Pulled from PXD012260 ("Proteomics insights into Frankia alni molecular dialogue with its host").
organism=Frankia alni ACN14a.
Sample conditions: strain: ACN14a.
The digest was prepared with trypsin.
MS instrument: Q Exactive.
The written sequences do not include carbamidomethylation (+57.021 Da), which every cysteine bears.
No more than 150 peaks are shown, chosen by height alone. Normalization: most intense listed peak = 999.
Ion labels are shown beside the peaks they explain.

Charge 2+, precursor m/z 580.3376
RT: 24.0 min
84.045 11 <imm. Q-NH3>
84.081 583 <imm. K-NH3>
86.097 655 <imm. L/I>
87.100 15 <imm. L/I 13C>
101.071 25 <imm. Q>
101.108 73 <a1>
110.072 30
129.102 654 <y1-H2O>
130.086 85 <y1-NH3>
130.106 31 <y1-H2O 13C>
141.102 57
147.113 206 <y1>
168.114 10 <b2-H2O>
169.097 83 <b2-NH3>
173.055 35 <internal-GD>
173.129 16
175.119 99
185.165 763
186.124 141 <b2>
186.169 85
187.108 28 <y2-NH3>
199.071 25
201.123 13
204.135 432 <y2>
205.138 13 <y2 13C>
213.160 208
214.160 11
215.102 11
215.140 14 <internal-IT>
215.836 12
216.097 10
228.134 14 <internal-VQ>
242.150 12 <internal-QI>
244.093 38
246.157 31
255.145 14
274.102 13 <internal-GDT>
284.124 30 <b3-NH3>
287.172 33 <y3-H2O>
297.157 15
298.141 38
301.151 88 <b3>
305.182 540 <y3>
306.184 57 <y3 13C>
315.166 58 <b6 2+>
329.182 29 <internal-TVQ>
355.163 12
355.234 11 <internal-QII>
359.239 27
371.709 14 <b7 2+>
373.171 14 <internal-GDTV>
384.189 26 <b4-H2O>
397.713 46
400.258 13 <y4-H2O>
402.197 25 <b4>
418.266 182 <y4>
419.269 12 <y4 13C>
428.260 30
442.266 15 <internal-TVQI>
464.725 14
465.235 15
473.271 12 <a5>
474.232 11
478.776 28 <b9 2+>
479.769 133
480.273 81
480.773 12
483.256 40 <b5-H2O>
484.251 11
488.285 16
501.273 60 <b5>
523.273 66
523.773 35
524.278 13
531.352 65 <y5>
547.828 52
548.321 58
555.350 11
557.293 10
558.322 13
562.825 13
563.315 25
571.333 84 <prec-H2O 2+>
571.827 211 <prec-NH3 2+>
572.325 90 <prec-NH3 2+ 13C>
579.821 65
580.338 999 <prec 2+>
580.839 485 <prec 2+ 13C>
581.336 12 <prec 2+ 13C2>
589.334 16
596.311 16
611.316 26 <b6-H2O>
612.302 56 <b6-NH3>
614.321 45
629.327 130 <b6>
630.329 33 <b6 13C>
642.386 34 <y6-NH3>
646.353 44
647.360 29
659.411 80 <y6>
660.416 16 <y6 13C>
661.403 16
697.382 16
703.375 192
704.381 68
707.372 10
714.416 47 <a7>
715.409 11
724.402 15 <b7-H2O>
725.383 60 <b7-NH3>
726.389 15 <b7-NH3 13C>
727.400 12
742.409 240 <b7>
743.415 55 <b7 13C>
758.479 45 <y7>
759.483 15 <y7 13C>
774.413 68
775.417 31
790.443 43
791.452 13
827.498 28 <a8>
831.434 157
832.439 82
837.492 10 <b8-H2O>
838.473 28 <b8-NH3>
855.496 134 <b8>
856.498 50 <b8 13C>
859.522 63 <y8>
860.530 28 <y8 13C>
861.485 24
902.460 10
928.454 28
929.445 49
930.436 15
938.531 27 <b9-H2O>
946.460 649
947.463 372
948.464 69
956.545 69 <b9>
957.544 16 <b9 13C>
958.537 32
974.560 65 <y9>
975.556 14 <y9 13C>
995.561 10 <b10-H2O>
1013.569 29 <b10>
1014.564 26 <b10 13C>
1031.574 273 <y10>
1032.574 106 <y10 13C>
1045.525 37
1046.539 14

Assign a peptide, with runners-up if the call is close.
KGDTVQIITGK
Conf.: 99%
Apparently also in the isolation window: LSPAELASSKR/2 at m/z 579.83, with y1 175.119, b2 201.123, y6 661.403, y7 790.443, y8 861.485, y9 958.537